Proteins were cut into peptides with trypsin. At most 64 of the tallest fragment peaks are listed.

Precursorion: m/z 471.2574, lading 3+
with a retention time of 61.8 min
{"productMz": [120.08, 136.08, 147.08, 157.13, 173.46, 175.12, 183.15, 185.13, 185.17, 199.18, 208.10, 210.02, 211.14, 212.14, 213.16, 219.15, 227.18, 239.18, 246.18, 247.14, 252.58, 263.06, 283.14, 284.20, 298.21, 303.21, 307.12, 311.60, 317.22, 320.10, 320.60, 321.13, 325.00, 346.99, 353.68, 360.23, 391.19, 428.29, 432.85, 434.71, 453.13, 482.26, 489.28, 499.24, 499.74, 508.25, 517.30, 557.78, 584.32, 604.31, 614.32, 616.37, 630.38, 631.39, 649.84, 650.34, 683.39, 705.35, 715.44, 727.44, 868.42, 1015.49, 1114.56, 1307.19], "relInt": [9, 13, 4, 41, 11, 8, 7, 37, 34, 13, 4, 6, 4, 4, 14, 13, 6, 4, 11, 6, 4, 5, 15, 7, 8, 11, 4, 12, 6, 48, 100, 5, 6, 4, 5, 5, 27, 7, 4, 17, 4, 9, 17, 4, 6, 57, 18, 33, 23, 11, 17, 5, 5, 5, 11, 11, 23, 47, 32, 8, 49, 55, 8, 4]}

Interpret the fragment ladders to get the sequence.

The precursor is at m/z 471.2574, its charge is 3+, and its neutral mass is 1410.750 Da.

With water plus a proton (19.018) as the starting point, the y ladder from the C-terminus reads:
y1 175.12: +156.10 = R
y2 303.21: +128.09 = K
y ion 489.28: +186.07 = possibly W, or A + D, or E + G
y ion 604.31: +115.03 = D
y ion 705.35: +101.04 = T
y ion 868.42: +163.07 = Y
y ion 1015.49: +147.07 = F
y ion 1114.56: +99.07 = V
Between the last y ion and the whole peptide (MH+): 297.20 = residues left unassigned

b series (read from the N-terminus; start 1.007, a proton):
b2 185.13: +184.12 = possibly A + L/I
b3 298.21: +113.08 = L/I

Combined: [184.12]LVFYTD[186.07]KR. These steps give only the mass of each gap. L is written for L/I.

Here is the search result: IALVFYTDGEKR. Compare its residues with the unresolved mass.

The gap of 184.12 is IA, calculated 184.121.
The gap of 186.07 is GE, calculated 186.064.
The whole peptide comes to 1410.751 Da, against 1410.750 measured.

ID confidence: very high
Identified fragments: y_1 175.12 | y_2 303.21 | y_4 489.28 | y_5 604.31 | y_6 705.35 | y_7 868.42 | y_7++ 434.71 | y_8 1015.49 | y_8++ 508.25 | y_9 1114.56 | y_9++ 557.78 | y_10++ 614.32 | y_11++ 649.84 | b_2 185.13 | b_3 298.21 | y_8-H2O++ 499.24 | a_2 157.13 | int(LV-CO) 185.17 | int(LV) 213.16 | int(VF-CO) 219.15 | int(VF) 247.14 | int(ALV) 284.20 | int(LVF) 360.23 | Imm-F 120.08 | Imm-Y 136.08 | y_11++ 13C 650.34